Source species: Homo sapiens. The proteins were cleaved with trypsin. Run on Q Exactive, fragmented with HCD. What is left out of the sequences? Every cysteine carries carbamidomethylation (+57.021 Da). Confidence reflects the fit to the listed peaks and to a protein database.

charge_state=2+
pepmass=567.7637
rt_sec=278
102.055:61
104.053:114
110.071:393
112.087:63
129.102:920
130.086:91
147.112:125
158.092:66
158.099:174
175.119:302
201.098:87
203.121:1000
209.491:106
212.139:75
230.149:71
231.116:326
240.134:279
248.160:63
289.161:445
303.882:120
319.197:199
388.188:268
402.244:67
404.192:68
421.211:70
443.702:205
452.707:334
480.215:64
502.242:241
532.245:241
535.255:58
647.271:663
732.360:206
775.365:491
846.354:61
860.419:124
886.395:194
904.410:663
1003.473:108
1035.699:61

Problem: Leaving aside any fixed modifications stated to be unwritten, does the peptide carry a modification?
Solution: None.

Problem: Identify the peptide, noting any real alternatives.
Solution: MVEKDQDGGR
Estimated probability: 0.99

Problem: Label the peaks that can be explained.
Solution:
| m/z | ion |
|---|---|
| 102.055 | imm. E |
| 104.053 | imm. M |
| 112.087 | imm. R-17 |
| 158.092 | y_1-17 |
| 175.119 | y_1 |
| 203.121 | a_2 |
| 231.116 | b_2 |
| 289.161 | y_3 |
| 388.188 | y_7^2 |
| 404.192 | y_4 |
| 443.702 | y_8-18^2 |
| 452.707 | y_8^2 |
| 502.242 | y_9^2 |
| 532.245 | y_5 |
| 647.271 | y_6 |
| 775.365 | y_7 |
| 886.395 | y_8-18 |
| 904.410 | y_8 |
| 1003.473 | y_9 |

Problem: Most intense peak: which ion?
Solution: Ion a_2 is the peak at m/z 203.121: the first 2 residues (MV), charge 1+, minus CO.

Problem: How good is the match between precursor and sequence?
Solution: The mass error is -0.6 ppm, as the calculated m/z is 567.7640.

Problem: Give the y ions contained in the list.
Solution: y1, y3, y4, y5, y6, y7, y8 and y9.